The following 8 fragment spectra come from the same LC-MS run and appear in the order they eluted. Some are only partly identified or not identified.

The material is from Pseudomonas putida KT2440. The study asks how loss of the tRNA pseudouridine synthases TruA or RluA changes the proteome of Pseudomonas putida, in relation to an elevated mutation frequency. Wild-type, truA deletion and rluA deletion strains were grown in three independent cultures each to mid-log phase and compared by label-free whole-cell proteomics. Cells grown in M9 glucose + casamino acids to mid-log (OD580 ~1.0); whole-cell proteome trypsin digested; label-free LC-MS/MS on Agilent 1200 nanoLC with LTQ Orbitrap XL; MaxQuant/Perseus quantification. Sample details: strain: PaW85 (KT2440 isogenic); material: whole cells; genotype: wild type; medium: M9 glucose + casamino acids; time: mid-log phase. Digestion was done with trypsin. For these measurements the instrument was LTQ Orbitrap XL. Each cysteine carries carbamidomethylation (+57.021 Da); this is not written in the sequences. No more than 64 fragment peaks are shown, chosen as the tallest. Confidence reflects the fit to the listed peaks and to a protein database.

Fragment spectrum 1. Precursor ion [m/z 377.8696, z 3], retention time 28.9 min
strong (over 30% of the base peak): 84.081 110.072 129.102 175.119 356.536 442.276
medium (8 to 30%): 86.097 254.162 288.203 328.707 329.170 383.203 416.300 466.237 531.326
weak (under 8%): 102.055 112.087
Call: RPEM[+15.9949]ADKLR (confidence 99%)
Formula: C46H82N16O15S
Mass error: +0.3 ppm
Backbone bonds with an ion: 6 of 8
Residues whose order the peaks leave open: R1-P2, M4-A5
Annotated peaks:
175.12: y1
288.20: y2
416.30: y3
531.33: y4
254.16: b2
383.20: b3
356.54: p-CH4SO+++
84.08: imm(K-NH3)
86.10: imm(L/I)
102.06: imm(E)
112.09: imm(R-NH3)

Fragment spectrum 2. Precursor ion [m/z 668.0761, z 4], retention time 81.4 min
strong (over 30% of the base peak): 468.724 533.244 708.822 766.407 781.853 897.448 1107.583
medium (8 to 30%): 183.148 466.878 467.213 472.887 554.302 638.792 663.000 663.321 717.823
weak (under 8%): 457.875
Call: RRGHNEADEPNGTQPLMYQQISK (confidence 90%)
Formula: C111H177N37O38S
Mass error: -0.9 ppm
Backbone bonds with an ion: 7 of 22
Residues whose order the peaks leave open: R1-D8, P10-N11, G12-T13, P15-L16, Y18-K23
Annotated peaks:
766.41: y6
897.45: y7
1107.58: y9
554.30: y9++
468.72: b8++
533.24: b9++
638.79: b11++
717.82: b13++
781.85: b14++
708.82: b13-H2O++

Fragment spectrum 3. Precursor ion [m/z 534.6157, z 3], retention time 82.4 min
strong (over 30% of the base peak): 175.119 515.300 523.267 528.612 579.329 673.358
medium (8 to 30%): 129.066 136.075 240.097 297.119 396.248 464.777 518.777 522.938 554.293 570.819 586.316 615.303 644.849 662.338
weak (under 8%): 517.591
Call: QQGMQTHFTVLRR (confidence 99%)
Formula: C68H112N24O19S
Mass error: -0.2 ppm
Backbone bonds with an ion: 7 of 12
Residues whose order the peaks leave open: F8-R12
Annotated peaks:
175.12: y1
396.25: y6++
464.78: y7++
515.30: y8++
579.33: y9++
644.85: y10++
673.36: y11++
570.82: y9-NH3++
240.10: b2-NH3
297.12: b3-NH3
528.61: p-H2O+++

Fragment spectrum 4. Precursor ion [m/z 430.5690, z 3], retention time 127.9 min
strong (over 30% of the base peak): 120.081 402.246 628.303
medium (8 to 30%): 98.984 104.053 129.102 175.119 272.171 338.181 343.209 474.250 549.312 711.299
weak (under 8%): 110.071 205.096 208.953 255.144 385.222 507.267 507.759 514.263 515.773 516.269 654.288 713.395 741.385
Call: RLDENIFGVAR (confidence 99%)
Formula: C56H92N18O17
Mass error: -2.8 ppm
Backbone bonds with an ion: 6 of 10
Residues whose order the peaks leave open: R1-D3, G8-A10
Annotated peaks:
175.12: y1
402.25: y4
549.31: y5
385.22: b3
514.26: b4
628.30: b5
741.39: b6
713.40: a6
205.10: int. FG
120.08: imm(F)

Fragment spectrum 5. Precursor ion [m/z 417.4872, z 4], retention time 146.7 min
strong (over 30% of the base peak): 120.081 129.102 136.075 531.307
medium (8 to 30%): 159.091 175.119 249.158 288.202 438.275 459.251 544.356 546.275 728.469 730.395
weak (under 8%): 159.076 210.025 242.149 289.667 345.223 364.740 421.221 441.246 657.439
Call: GSKVSFGEFALKAVAR (confidence 99%)
Formula: C76H123N21O21
Mass error: -0.3 ppm
Backbone bonds with an ion: 8 of 15
Residues whose order the peaks leave open: G1-S5, G7-E8, K12-A13, V14-A15
Annotated peaks:
175.12: y1
345.22: y3
544.36: y5
657.44: y6
728.47: y7
364.74: y7++
438.28: y8++
531.31: y10++
459.25: b5
441.25: b5-H2O
242.15: int. AVA
120.08: imm(F)

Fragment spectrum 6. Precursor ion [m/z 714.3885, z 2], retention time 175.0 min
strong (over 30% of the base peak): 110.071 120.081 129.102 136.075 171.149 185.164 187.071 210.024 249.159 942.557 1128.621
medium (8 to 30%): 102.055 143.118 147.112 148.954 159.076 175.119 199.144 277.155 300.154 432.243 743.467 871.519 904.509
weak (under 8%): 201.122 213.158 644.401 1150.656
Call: GELGEAQVVLDAVK (confidence 99%)
Formula: C62H106N16O22
Mass error: -3.0 ppm
Backbone bonds with an ion: 8 of 13
Residues whose order the peaks leave open: G1-E2, G4-E5, V9-L10, D11-V13
Annotated peaks:
147.11: y1
432.24: y4
644.40: y6
743.47: y7
871.52: y8
942.56: y9
1128.62: y11
187.07: b2
300.15: b3
129.10: y1-H2O
159.08: a2
102.06: imm(E)

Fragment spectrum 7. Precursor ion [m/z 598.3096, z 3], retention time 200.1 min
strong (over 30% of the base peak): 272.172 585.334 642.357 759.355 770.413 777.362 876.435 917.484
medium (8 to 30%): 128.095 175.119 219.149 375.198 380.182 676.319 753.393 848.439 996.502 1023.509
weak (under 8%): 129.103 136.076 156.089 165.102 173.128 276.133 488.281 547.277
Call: RGFWETVFQGPIAER (confidence 99%)
Formula: C83H121N23O22
Mass error: +0.7 ppm
Backbone bonds with an ion: 10 of 14
Residues whose order the peaks leave open: R1-W4, A13-E14
Annotated peaks:
175.12: y1
375.20: y3
488.28: y4
585.33: y5
642.36: y6
770.41: y7
917.48: y8
547.28: b4
676.32: b5
777.36: b6
876.44: b7
1023.51: b8
753.39: y7-NH3
759.36: b6-H2O
380.18: b6-H2O++
848.44: a7
276.13: int. FQ

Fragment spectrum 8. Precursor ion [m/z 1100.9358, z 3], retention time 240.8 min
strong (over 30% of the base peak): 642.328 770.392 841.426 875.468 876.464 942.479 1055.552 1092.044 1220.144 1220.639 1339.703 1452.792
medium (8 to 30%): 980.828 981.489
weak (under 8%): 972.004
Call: QLLKQTGLDPAQVDEVILGQVLTAGAGQNPAR (confidence 60%); else anything else (confidence 40%)
Annotated peaks:
642.33: y6
770.39: y8
841.43: y9
942.48: y10
1055.55: y11
1339.70: y14
1452.79: y15